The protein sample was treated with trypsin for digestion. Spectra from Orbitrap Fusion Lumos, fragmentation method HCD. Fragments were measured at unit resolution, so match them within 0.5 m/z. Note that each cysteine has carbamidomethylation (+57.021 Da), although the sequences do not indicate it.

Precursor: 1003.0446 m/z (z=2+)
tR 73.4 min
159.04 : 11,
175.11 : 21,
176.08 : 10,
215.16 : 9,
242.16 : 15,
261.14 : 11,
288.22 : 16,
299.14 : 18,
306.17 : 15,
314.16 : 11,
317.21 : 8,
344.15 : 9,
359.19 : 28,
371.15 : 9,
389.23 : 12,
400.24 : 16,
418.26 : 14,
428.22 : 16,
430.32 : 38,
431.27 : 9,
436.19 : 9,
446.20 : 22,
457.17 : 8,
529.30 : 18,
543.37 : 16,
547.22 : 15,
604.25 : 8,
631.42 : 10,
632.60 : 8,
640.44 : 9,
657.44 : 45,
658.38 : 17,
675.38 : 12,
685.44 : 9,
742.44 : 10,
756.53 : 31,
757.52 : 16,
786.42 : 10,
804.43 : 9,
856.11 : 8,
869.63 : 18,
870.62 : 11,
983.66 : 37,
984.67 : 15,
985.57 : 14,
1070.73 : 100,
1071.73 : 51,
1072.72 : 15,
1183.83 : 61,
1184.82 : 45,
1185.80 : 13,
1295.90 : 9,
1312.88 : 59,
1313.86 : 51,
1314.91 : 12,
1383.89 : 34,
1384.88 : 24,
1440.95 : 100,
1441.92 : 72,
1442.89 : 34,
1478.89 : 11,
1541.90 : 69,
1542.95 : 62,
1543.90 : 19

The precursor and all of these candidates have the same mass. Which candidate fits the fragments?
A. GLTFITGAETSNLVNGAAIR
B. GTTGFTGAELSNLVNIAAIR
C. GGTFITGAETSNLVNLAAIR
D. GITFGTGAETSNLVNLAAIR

Candidate B: GTTGFTGAELSNLVNIAAIR. Matched ions (b and y): 5 for A, 17 for B, 10 for C and 10 for D.

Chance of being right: 99%
Peak labels:
m/z 159.04: b2+
m/z 175.11: y1+
m/z 242.16: b3-H2O+
m/z 288.22: y2+
m/z 299.14: b4-H2O+
m/z 317.21: b4+
m/z 359.19: y3+
m/z 430.32: y4+
m/z 431.27: y4+ iso1
m/z 436.19: a5+
m/z 446.20: b5-H2O+
m/z 543.37: y5+
m/z 547.22: b6-H2O+
m/z 604.25: b7-H2O+
m/z 640.44: y6-NH3+
m/z 657.44: y6+
m/z 658.38: y6+ iso1
m/z 675.38: b8-H2O+
m/z 756.53: y7+
m/z 757.52: y7+ iso1
m/z 804.43: b9-H2O+
m/z 869.63: y8+
m/z 870.62: y8+ iso1
m/z 983.66: y9+
m/z 984.67: y9+ iso1
m/z 1070.73: y10+
m/z 1071.73: y10+ iso1
m/z 1183.83: y11+
m/z 1184.82: y11+ iso1
m/z 1312.88: y12+
m/z 1313.86: y12+ iso1
m/z 1383.89: y13+
m/z 1384.88: y13+ iso1
m/z 1440.95: y14+
m/z 1441.92: y14+ iso1
m/z 1541.90: y15+
m/z 1542.95: y15+ iso1